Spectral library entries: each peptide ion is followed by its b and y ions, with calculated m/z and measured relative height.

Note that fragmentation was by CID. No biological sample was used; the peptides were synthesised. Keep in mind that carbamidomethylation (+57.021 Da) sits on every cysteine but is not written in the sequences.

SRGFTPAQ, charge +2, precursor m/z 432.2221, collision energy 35
MZ 147.076; rel 35; annotation y1,
MZ 218.114; rel 2; annotation y2,
MZ 244.140; rel 3; annotation b2,
MZ 301.162; rel 2; annotation b3,
MZ 315.166; rel 90; annotation y3,
MZ 323.669; rel 10; annotation b6^2+,
MZ 359.188; rel 14; annotation b7^2+,
MZ 388.706; rel 5; annotation y7^2+,
MZ 416.214; rel 18; annotation y4,
MZ 448.230; rel 16; annotation b4,
MZ 549.278; rel 93; annotation b5,
MZ 620.304; rel 4; annotation y6,
MZ 646.331; rel 4; annotation b6,
MZ 717.368; rel 100; annotation b7

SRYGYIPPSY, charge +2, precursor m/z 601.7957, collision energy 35
MZ 244.140; rel 1; annotation b2,
MZ 269.113; rel 3; annotation y2,
MZ 366.166; rel 3; annotation y3,
MZ 419.216; rel 2; annotation b7^2+,
MZ 463.219; rel 100; annotation y4,
MZ 464.225; rel 15; annotation b4,
MZ 467.743; rel 3; annotation b8^2+,
MZ 511.259; rel 7; annotation b9^2+,
MZ 576.303; rel 3; annotation y5,
MZ 627.289; rel 3; annotation b5,
MZ 740.373; rel 100; annotation b6,
MZ 837.425; rel 2; annotation b7,
MZ 934.478; rel 2; annotation b8,
MZ 959.451; rel 3; annotation y8,
MZ 1021.510; rel 2; annotation b9

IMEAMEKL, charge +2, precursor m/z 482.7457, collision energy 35
MZ 245.132; rel 22; annotation b2,
MZ 260.197; rel 5; annotation y2,
MZ 260.644; rel 100; annotation y4^2+,
MZ 374.174; rel 5; annotation b3,
MZ 389.239; rel 5; annotation y3,
MZ 417.198; rel 27; annotation b7^2+,
MZ 426.204; rel 30; annotation y7^2+,
MZ 445.212; rel 5; annotation b4,
MZ 520.280; rel 8; annotation y4,
MZ 576.252; rel 8; annotation b5,
MZ 591.317; rel 14; annotation y5,
MZ 705.295; rel 16; annotation b6,
MZ 720.360; rel 73; annotation y6,
MZ 833.390; rel 24; annotation b7,
MZ 851.400; rel 16; annotation y7

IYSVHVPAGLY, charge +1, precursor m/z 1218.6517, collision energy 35
MZ 423.224; rel 3; annotation y4,
MZ 520.277; rel 8; annotation y5,
MZ 600.314; rel 16; annotation b5,
MZ 619.345; rel 5; annotation y6,
MZ 699.382; rel 100; annotation b6,
MZ 756.404; rel 7; annotation y7,
MZ 796.435; rel 1; annotation b7,
MZ 855.472; rel 2; annotation y8,
MZ 867.472; rel 3; annotation b8,
MZ 924.494; rel 4; annotation b9,
MZ 942.504; rel 3; annotation y9,
MZ 1037.578; rel 23; annotation b10